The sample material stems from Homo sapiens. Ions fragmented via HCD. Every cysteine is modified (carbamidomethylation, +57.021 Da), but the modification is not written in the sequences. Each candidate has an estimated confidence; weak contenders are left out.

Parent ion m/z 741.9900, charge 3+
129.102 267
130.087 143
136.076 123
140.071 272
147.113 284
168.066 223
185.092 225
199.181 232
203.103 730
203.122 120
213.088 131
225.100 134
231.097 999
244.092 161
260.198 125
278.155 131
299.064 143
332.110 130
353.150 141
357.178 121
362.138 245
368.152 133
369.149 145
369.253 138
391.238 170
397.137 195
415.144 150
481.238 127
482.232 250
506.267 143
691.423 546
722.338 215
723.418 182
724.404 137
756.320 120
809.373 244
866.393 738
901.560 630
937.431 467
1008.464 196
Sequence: TEMVMSHSQGGAAAGSSEDLMK
Est. probability: 99%
Not ruled out: -
Mods: none | Formula: C88H146N26O35S3 | Mass error: -5.6 ppm | Protein: ADP-ribosylation factor-binding protein GGA1 (GGA1, Q9UJY5) | Species: Homo sapiens | Observed mass: 2222.948 Da | Order not shown by the fragments: T1-E2, V4-A12, S17-E18
What each peak is: 129.10 [y1-H2O], 130.09 [y1-NH3], 147.11 [y1], 203.10 [a2], 213.09 [b2-H2O], 225.10 [internal SH], 231.10 [b2], 278.16 [y2], 332.11 [internal SED], 362.14 [b3], 391.24 [y3], 506.27 [y4], 722.34 [y6], 809.37 [y7], 866.39 [y8], 937.43 [y9], 1008.46 [y10]